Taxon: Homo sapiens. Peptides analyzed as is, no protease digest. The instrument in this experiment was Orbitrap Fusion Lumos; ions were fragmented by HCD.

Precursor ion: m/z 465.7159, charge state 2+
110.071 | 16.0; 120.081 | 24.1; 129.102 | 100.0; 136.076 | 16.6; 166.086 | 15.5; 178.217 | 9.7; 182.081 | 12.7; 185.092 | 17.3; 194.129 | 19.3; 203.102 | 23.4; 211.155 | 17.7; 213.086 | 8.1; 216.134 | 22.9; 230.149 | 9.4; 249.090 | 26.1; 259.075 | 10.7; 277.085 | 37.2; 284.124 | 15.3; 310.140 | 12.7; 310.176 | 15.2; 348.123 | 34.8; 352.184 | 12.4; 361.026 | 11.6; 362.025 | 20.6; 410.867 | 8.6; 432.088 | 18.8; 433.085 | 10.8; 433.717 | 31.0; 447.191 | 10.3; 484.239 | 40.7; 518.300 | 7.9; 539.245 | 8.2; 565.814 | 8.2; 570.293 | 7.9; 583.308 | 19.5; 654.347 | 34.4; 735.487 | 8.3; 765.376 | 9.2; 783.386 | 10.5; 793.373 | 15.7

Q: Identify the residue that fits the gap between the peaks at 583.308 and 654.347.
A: With a residue mass of 71.037, alanine (A) matches the gap of 71.039.

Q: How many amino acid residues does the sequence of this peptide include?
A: Length: 8 residues.

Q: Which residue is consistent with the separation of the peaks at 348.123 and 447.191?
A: A residue mass of 99.068, that of valine (V), matches the observed gap of 99.068.

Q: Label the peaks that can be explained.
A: 136.076 = immonium Y, 182.081 = y1, 213.086 = b2-CH4SO, 249.090 = a2, 259.075 = b2-H2O, 277.085 = b2, 284.124 = b3-CH4SO, 310.176 = y2, 348.123 = b3, 433.717 = precursor-CH4SO²⁺, 447.191 = b4, 484.239 = y4, 583.308 = y5, 654.347 = y6, 765.376 = y7-H2O, 783.386 = y7

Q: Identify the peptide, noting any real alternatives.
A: M(ox)EAVSSKY [0.99]

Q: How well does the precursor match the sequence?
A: The m/z calculates to 465.7155, so the error is +0.9 ppm.

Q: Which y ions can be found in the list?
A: y1, y2, y4, y5, y6 and y7.